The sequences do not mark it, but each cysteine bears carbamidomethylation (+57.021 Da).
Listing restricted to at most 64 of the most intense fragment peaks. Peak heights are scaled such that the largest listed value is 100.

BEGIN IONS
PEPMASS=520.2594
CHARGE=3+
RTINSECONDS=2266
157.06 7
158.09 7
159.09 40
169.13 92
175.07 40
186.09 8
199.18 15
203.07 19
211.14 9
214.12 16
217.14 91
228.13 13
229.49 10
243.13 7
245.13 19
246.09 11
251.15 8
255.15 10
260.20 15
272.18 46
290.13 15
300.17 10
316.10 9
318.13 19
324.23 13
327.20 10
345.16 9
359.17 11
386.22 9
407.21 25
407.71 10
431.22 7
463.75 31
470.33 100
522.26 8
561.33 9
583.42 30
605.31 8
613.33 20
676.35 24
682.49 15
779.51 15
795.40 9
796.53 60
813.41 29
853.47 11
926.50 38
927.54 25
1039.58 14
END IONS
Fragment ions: y5 = 561.33; y6 = 676.35; y7 = 813.41; y7^2 = 407.21; y8 = 926.50; y8^2 = 463.75; y9 = 1039.58; y10^2 = 613.33; b2 = 203.07; y7-H2O = 795.40; b3-H2O = 316.10; a2 = 175.07; Imm-W = 159.09
Proposed peptides:
* DSMWILHDLETAK (prob. 0.99)
Formula: C69H107N17O22S; Precursor error: +4.3 ppm; Share of listed intensity explained: 29%; Precursor neutral mass: 1557.756 Da
Probable second peptide in the scan: LMNVIPLIK, 2+, precursor 520.83. Ions: b2 = 245.13; y2 = 260.20; b3 = 359.17; y4 = 470.33; y5 = 583.42; y6 = 682.49; y7 = 796.53

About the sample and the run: Sample details: organism: Plasmodium falciparum; strain: NF54; extract: streptavidin pull-down of biotinylated proteins; method: nanoLC-MS/MS Orbitrap Exploris 480 DDA positive mode. The proteins were cleaved with trypsin. Frag. method: HCD.